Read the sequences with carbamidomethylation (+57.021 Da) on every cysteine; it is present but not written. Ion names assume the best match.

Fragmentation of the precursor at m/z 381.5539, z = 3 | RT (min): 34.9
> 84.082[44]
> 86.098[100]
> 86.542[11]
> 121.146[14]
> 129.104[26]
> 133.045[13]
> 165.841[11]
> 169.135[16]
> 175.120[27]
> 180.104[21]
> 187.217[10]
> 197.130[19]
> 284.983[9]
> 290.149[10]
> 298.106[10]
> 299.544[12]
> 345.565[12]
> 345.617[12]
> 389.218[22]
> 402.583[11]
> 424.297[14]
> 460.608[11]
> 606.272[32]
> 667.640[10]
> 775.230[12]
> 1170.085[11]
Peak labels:
175.12	y1
290.15	y2
389.22	y3
606.27	y5
424.30	b4
169.14	int(VP-CO)
197.13	int(VP)
84.08	imm. K-NH3
86.10	imm. L/I
133.05	imm. C(cam)
Putative peptide: KVPVLGCVDR (prob. 0.99)
PTMs: only the fixed ones
Calculated monoisotopic mass: 1141.6278 Da
Share of listed intensity explained: 59%
Backbone bonds with an ion: 5 of 9
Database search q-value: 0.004
Protein: Lymphocyte antigen 6 complex locus protein G6c (LY6G6C, O95867)
Species: Homo sapiens
Specificity: one end was not made by the enzyme
Stretches of unproven order: K1-V4, G6-C7

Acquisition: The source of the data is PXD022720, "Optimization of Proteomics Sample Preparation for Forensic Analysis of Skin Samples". Sample organism: Homo sapiens. Pooled skin (3 mg) lysed in RapiGest or ProteaseMAX in ammonium bicarbonate by sonication and heating; DTT reduction, iodoacetamide alkylation, trypsin digestion 3 or 16 h at 37 or 50 °C; analysed on a Q Exactive. Sample details: material: epidermal skin (pooled from donors); extract: ProteaseMAX surfactant; time: 16 h trypsin digestion; digestion temperature: 37 °C. Proteolysis was carried out with trypsin. The mass spectrometer was Q Exactive.